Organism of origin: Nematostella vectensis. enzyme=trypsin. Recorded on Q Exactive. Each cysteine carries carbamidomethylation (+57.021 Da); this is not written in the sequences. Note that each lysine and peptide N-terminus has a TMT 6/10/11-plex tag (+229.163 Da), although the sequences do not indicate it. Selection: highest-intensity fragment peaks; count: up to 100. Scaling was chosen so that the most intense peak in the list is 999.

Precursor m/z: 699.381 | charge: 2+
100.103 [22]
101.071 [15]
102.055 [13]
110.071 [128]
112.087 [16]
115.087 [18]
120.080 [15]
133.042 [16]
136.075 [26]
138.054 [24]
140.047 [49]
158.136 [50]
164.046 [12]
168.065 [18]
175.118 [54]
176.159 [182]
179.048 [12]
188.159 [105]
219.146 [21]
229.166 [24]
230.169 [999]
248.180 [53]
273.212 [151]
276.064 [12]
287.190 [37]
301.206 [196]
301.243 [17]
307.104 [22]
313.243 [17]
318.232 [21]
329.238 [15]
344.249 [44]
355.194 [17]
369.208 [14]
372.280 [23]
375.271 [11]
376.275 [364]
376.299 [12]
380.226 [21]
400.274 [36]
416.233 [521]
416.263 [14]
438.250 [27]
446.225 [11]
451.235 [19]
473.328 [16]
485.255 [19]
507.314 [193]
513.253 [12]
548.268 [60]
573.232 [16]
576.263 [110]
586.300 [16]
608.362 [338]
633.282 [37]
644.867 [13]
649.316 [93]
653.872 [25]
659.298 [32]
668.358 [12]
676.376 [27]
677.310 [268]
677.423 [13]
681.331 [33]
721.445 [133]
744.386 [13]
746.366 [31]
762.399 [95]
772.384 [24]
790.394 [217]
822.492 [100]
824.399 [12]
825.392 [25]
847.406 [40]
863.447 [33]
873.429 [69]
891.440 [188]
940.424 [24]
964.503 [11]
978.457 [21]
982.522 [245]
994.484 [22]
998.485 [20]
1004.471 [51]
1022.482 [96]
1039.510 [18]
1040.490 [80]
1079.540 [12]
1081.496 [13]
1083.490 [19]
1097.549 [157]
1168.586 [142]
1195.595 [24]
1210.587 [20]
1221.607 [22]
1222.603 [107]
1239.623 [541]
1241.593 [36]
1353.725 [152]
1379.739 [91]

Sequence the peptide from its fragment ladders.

With m/z 699.381 and charge 2+, the precursor has a neutral mass of 1396.747 Da.

From the C-terminus, the y series, with water plus one proton (19.018) as its origin:
y1 376.275: +357.257 = K(+229.16)
y2 507.314: +131.039 = M
y3 608.362: +101.048 = T
y4 721.445: +113.083 = L/I
y5 822.492: +101.047 = T
y6 982.522: +160.030 = C(+57.02)
y7 1097.549: +115.027 = D
Beyond the last y ion, up to the whole peptide (MH+): 300.21 = A with the terminal +229.16

Beginning at a proton (1.007), read the b ions from the N-terminus:
b1 301.206: +300.199 = A with the terminal +229.16
b2 416.233: +115.027 = D
b3 576.263: +160.030 = C(+57.02)
b4 677.310: +101.047 = T
b5 790.394: +113.084 = L/I
b6 891.440: +101.046 = T
b7 1022.482: +131.042 = M
From the last b ion to the whole peptide (MH+ - H2O): 357.26 = K(+229.16)

Sequence matched: ADCTITMK (theoretical mass 1396.746 Da). Note that the steps do not separate L from I.

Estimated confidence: 0.99
Annotation:
  230.169 whole tag
  416.233 b2
  376.275 y1
  608.362 y3
  677.310 b4
  982.522 y6
  790.394 b5
  301.206 b1
  507.314 y2
  891.440 b6
  1097.549 y7
  273.212 a1
  721.445 y4
  576.263 b3
  822.492 y5
  1022.482 b7
  762.399 a5
  649.316 a4
  873.429 b6-H2O
  548.268 a3
  1004.471 b7-H2O
  863.447 a6
  659.298 b4-H2O
  772.384 b5-H2O
  994.484 a7
  133.042 imm(C(cam))
  276.064 int DC
  1079.540 y7-H2O
  964.503 y6-H2O